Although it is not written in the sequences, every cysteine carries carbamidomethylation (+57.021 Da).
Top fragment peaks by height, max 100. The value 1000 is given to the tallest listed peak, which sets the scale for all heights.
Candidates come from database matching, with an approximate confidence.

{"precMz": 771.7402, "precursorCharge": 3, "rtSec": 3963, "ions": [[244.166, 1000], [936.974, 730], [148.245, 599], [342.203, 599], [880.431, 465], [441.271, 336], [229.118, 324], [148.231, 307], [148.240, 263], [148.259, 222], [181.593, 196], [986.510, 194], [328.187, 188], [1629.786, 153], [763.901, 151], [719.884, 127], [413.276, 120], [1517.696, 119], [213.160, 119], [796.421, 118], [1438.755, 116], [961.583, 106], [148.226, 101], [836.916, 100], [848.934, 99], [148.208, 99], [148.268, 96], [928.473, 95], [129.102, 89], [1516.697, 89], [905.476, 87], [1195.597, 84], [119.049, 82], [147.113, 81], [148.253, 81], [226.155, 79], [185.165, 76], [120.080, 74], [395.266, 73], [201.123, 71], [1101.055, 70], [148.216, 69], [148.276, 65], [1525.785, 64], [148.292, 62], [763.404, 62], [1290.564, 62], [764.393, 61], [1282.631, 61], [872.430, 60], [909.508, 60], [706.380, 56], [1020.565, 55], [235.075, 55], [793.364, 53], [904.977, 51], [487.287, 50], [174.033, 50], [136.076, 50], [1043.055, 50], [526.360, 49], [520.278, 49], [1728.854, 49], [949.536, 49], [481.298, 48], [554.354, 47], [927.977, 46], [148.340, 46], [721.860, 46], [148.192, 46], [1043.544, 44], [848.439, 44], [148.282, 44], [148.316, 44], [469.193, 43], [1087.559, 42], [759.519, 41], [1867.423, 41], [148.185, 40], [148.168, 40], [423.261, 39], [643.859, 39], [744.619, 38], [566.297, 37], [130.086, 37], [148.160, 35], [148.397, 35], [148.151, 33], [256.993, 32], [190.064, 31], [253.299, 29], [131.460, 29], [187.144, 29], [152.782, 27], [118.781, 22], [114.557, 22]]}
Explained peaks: immonium F (120.080) | y1-H2O (129.102) | y1-NH3 (130.086) | immonium Y (136.076) | y1 (147.113) | int LV-CO (185.165) | a2 (201.123) | int LV (213.160) | y2-H2O (226.155) | b2 (229.118) | int SM(ox) (235.075) | y2 (244.166) | int DLV (328.187) | b3 (342.203) | a4 (413.276) | b4-H2O (423.261) | b4 (441.271) | y4 (487.287) | int YIKD (520.278) | a5 (526.360) | b5 (554.354) | y13(2+) (719.884) | y14(2+) (763.404) | y15(2+) (836.916) | y16-CH4SO(2+) (848.439) | y16(2+) (880.431) | y17-CH4SO(2+) (904.977) | y17-CH4SO(2+) isotope (905.476) | y17-H2O(2+) (927.977) | y17-H2O(2+) isotope (928.473) | y17(2+) (936.974) | y8 (949.536) | y18(2+) (986.510) | y9 (1020.565) | y19(2+) (1043.055) | y13 (1438.755) | y14 (1525.785)
ID: IDLVLSM(ox)SPSSFASVYIKDPK (secure, 99%)
Modifications: oxidation on M7 | Molecular formula: C105H169N23O33S | Monoisotopic mass: 2312.1974 Da | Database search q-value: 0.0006

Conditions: Cleaved with trypsin. Instrument | Orbitrap Eclipse.